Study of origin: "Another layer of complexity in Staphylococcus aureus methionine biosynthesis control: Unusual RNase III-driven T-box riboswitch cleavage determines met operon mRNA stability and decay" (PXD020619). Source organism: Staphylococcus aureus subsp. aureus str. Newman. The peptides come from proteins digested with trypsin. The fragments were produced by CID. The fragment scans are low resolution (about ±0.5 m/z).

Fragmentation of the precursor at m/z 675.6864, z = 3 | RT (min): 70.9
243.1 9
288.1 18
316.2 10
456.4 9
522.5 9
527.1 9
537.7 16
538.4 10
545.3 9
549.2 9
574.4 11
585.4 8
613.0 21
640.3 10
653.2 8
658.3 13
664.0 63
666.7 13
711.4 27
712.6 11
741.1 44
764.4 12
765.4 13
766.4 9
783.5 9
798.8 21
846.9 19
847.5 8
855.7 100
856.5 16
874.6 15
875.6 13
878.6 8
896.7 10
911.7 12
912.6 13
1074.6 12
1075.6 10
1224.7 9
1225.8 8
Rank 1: W(ox)LNDGAKPTDTVHNILSK - 0.75 / something else - 0.25
Annotated peaks:
mz,ion
288.1,a2 or y5++
316.2,b2
456.4,y8++
545.3,b4
574.4,y5
613.0,y11++
711.4,y6
741.1,y14++
783.5,b14++ or b7-H2O
798.8,y15++
855.7,y16++
896.7,b16++
911.7,y8
1224.7,y11
1225.8,y11 iso1